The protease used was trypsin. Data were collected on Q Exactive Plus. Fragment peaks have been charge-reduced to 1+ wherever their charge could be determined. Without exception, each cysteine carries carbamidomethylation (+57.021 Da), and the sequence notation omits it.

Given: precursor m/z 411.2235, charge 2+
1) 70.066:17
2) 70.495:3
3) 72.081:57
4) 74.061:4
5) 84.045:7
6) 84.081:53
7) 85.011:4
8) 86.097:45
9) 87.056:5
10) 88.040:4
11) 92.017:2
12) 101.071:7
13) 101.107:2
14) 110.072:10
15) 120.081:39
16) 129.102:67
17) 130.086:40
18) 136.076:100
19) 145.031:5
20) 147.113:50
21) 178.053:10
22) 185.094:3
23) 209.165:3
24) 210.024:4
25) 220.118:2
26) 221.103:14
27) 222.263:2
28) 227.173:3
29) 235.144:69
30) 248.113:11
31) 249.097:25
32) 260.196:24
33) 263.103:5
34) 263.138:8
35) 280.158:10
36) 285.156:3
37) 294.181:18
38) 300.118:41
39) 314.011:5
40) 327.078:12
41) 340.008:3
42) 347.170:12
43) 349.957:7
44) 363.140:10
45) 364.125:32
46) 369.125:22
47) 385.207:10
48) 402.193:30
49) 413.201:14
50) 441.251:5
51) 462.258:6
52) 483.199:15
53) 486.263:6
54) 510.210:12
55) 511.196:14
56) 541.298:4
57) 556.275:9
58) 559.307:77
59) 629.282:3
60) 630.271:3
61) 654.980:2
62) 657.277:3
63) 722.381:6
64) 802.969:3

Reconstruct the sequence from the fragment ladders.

Neutral precursor mass: 820.432 Da, from m/z 411.2235 at charge 2+.

y ions in order from the C-terminus, measured from water plus a proton (19.018):
y1 147.113: +128.095 = K
y2 260.196: +113.083 = L/I
y4 462.258: +202.062 = a gap, perhaps A + M, or D + S
y5 559.307: +97.049 = P
y6 722.381: +163.074 = Y
Remainder from the last y ion to MH+: 99.06 = V

These steps get as far as VYP[gap 202.062]LK, leaving the gaps open. L is written for L/I.

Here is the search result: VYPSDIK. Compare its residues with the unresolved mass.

SD weighs 202.059, for the gap of 202.062.
Total: 820.433 Da calculated, 820.432 Da from the precursor.

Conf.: probable, 95%
Peak annotations: 136.076: Imm-Y; 559.307: y5; 235.144: a2; 129.102: y1-H2O; 72.081: Imm-V; 84.081: Imm-K-NH3; 147.113: y1; 86.097: Imm-L/I; 300.118: int(PSD); 130.086: y1-NH3; 260.196: y2; 70.066: Imm-P; 413.201: int(PSDI); 280.158: y5^2; 263.138: b2; 722.381: y6; 462.258: y4; 541.298: y5-H2O; 88.040: Imm-D; 185.094: int(PS); 101.107: Imm-K